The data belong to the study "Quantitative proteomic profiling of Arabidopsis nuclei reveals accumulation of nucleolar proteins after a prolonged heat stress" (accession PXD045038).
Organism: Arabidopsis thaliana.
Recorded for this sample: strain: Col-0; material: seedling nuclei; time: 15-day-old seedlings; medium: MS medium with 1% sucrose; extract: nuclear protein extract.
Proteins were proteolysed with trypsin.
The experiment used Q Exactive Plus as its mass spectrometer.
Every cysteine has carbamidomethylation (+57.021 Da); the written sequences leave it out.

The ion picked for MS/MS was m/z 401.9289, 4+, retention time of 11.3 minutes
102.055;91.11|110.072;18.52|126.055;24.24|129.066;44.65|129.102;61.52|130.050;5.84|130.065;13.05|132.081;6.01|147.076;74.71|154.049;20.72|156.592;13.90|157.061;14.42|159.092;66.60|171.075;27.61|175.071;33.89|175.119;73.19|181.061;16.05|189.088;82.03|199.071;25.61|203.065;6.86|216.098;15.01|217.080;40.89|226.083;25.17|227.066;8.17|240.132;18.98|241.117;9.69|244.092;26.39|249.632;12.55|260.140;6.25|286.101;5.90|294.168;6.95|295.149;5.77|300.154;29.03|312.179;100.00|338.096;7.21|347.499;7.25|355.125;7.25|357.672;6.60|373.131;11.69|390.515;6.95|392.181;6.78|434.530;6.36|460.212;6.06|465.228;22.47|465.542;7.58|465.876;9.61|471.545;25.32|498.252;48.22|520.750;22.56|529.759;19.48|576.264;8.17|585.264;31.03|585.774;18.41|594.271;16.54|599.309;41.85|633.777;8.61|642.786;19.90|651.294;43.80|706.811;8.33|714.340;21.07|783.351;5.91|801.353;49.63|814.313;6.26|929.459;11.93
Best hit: SSENEEKSDTWHR
Assignment confidence: 99%
Chemical formula: C65H97N21O27
Calculated mass: 1603.6863 Da
Error: +0.1 ppm
Stretches of unproven order: none
Identified fragments:
175.12  y1
312.18  y2
156.59  y2^2+
498.25  y3
249.63  y3^2+
599.31  y4
300.15  y4^2+
714.34  y5
357.67  y5^2+
801.35  y6
929.46  y7
465.23  y7^2+
529.76  y8^2+
594.27  y9^2+
651.29  y10^2+
434.53  y10^3+
175.07  b2
294.17  y2-H2O
295.15  y2-NH3
241.12  y3-NH3^2+
783.35  y6-H2O
392.18  y6-H2O^2+
520.75  y8-H2O^2+
585.26  y9-H2O^2+
642.79  y10-NH3^2+
706.81  y11-H2O^2+
157.06  b2-H2O
286.10  b3-H2O
147.08  a2
189.09  internal SE-CO
199.07  internal SE-H2O
203.07  internal SD
216.10  internal EN-CO
217.08  internal SE
226.08  internal EN-H2O
244.09  internal EN
355.13  internal ENE-H2O
373.13  internal ENE
102.06  E immonium
110.07  H immonium
159.09  W immonium